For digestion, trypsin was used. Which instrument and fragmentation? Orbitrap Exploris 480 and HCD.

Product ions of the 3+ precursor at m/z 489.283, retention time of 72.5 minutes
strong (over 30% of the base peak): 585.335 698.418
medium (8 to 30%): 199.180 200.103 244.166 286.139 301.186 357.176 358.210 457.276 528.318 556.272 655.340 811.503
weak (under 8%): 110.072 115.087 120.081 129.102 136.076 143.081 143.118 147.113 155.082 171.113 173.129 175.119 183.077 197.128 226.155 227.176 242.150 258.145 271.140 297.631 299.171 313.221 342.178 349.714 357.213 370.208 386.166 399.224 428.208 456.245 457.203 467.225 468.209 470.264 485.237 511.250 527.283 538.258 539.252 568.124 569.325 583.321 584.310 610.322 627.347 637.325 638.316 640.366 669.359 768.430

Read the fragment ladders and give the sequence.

At charge 3+, a precursor m/z of 489.283 gives a neutral mass of 1464.827 Da.

y ladder, starting at 19.018 for water plus a proton, read from the C-terminus:
y1 147.113: +128.095 = K
y2 244.166: +97.053 = P
y3 301.186: +57.020 = G
y4 358.210: +57.024 = G
y5 457.276: +99.066 = V
y6 528.318: +71.042 = A
y7 585.335: +57.017 = G
y8 698.418: +113.083 = L/I
y9 811.503: +113.085 = L/I
Subtracting the last y ion from MH+: 654.33 = an unresolved gap

Start at 1.007 (a proton) and follow the b series from the N-terminus:
b2 200.103: +199.096 = maybe A + Q; order not shown
b3 271.140: +71.037 = A
b4 370.208: +99.068 = V
b5 485.237: +115.029 = D
b6 556.272: +71.035 = A
b7 655.340: +99.068 = V
b8 768.430: +113.090 = L/I

That gives <199.096>AVDAVLLGAVGGPK; these steps do not settle the rest. Each L may be isoleucine.

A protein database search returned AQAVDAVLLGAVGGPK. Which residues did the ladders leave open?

199.096 Da is AQ, whose residues add up to 199.096.
Calculated mass 1464.830 Da; observed 1464.827 Da.

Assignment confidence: very high, 99%
Explained peaks: 147.11 [y1], 244.17 [y2], 301.19 [y3], 358.21 [y4], 457.28 [y5], 528.32 [y6], 585.34 [y7], 698.42 [y8], 349.71 [y8++], 811.50 [y9], 200.10 [b2], 271.14 [b3], 370.21 [b4], 485.24 [b5], 556.27 [b6], 655.34 [b7], 768.43 [b8], 129.10 [y1-H2O], 226.16 [y2-H2O], 183.08 [b2-NH3], 467.23 [b5-H2O], 468.21 [b5-NH3], 538.26 [b6-H2O], 637.33 [b7-H2O], 638.32 [b7-NH3], 627.35 [a7], 143.12 [AV-CO internal], 155.08 [GP internal], 171.11 [AV internal], 199.18 [LL-CO internal], 227.18 [LL internal], 242.15 [LGA internal], 286.14 [AVD internal], 299.17 [QAV internal], 357.18 [AVDA internal], 399.22 [DAVL internal]